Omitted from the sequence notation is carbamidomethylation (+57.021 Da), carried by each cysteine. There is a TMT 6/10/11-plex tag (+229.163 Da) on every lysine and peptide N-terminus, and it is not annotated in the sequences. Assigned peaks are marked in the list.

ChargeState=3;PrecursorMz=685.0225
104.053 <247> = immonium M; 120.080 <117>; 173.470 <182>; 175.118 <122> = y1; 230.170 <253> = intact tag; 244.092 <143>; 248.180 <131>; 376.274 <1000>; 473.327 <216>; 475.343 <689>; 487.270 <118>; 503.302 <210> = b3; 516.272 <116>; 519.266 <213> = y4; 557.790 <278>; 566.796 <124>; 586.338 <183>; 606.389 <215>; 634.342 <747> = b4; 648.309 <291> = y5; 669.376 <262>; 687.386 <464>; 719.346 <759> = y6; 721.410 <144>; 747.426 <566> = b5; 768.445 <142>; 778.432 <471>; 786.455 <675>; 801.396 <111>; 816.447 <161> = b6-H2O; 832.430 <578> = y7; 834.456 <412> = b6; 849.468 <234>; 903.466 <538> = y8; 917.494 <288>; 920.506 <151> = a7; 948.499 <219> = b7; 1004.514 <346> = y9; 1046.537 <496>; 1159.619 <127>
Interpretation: SVSMLSNTTAIAEAWSR
Posterior probability: 99%
Modified residues: only the fixed ones; Elemental formula: C85[13C]4H146N23[15N]O29S; Theoretical neutral mass: 2052.0513 Da; Bonds covered: 12 of 16; Source protein: Tubulin alpha chain (CTHT_0073290, G0SHT4); Location: 380-396; Protein's organism: Chaetomium thermophilum; Precursor neutral mass: 2052.046 Da; Residues whose order the peaks leave open: S1-S3, A14-S16

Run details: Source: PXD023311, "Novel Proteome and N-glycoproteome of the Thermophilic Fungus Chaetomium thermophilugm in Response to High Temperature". The sample derives from Thermochaetoides thermophila. Mycelium ground in liquid nitrogen, phenol extraction, trypsin digestion, TMT-10plex labelling, high-pH reversed-phase fractionation; HILIC glycopeptide enrichment with PNGase F deglycosylation; nanoLC-MS/MS data-dependent acquisition on Orbitrap. Protein cleavage by trypsin. Instrument used: Q Exactive Plus. Fragmentation used: HCD.